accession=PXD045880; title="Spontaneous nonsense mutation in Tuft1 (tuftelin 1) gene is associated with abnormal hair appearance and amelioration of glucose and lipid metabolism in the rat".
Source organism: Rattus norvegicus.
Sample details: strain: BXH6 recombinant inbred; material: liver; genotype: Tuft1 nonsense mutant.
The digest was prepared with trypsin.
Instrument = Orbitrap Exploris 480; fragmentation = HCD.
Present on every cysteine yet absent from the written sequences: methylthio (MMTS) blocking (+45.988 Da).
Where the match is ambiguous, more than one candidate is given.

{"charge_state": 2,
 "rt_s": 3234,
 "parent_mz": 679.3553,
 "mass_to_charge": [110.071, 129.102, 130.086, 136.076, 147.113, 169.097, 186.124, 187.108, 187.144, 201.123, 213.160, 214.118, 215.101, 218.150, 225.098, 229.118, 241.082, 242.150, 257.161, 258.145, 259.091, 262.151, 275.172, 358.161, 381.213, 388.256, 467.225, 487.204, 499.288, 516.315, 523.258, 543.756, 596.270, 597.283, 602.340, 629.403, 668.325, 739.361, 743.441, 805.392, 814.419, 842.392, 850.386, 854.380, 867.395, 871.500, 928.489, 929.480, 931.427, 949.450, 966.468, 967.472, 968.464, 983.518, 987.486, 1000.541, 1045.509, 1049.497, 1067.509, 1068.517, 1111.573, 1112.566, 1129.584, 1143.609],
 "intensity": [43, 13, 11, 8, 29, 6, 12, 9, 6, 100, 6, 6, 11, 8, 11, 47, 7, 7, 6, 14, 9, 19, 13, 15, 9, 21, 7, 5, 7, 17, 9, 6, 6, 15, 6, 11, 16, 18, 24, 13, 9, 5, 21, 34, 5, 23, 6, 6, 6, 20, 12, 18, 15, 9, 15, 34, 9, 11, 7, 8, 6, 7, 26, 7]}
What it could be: {"DLEEQNLQLQK": 0.99}
Modifications: none
Monoisotopic mass: 1356.6885 Da
Bonds covered: 9 of 10
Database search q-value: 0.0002
Neutral mass: 1356.696 Da
Stretches of unproven order: D1-L2
Annotated peaks: 129.10 y1-18; 130.09 y1-17; 147.11 y1; 201.12 a2; 229.12 b2; 241.08 internal EE-18; 242.15 internal LQ; 257.16 y2-18; 258.15 y2-17; 259.09 internal EE; 275.17 y2; 358.16 b3; 388.26 y3; 487.20 b4; 499.29 y4-17; 516.32 y4; 629.40 y5; 743.44 y6; 842.39 b7; 871.50 y7; 983.52 y8-17; 1000.54 y8; 1111.57 y9-18; 1112.57 y9-17; 1129.58 y9